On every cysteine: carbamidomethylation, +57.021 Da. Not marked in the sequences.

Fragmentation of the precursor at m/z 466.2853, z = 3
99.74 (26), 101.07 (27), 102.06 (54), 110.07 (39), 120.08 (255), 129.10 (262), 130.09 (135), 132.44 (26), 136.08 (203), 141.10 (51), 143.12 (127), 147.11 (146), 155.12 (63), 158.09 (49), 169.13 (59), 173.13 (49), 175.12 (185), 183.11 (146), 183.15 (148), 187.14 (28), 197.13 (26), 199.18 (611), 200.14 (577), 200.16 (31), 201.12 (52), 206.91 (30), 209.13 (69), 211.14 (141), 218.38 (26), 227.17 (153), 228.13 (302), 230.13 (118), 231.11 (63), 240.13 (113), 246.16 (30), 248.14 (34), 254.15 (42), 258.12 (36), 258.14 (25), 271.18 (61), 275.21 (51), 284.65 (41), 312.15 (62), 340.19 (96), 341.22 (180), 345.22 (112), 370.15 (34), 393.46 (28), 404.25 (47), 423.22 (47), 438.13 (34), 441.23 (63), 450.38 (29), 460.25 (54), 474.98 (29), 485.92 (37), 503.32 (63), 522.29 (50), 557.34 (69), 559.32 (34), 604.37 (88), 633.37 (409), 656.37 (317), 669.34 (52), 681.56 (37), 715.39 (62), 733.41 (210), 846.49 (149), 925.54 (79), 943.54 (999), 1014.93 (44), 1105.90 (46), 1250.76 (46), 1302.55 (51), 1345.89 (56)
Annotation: {"y(1) +K": 147.11, "y(2) +K": 275.21, "y(3) +E": 404.25, "y(4) +V": 503.32, "y(5) +T": 604.37, "y(6) +E": 733.41, "y(7) +L": 846.49, "y(8) +P": 943.54, "b(2) +LI": 227.17, "b(3) +N": 341.22, "y(1)-18": 129.10, "y(1)-17": 130.09, "y(8)-18": 925.54, "y(11)-18^2": 633.37, "a(2)": 199.18, "internal-TV-28": 173.13, "internal-TV-18": 183.11, "internal-IP-28": 183.15, "internal-IN-28": 200.14, "internal-TV": 201.12, "internal-IP": 211.14, "internal-IN": 228.13, "internal-EK-18": 240.13, "internal-EK": 258.14, "internal-PLE": 340.19, "internal-PLET": 441.23, "internal-PLETVE": 669.34, "imm. E": 102.06}
Plausible peptides: {"LINIPLETVEKK": "99%"}
Modified residues: none
Formula: C64H113N15O19
Mass error: +0.3 ppm
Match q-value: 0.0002
Source protein: 26S proteasome subunit S9, putative (A0A3Q0KGQ2)
Protein's organism: Schistosoma mansoni
Residues the ladder does not order: none

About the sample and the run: Taxonomy: Schistosoma mansoni. For digestion, trypsin was used. Instrument used: Q Exactive HF.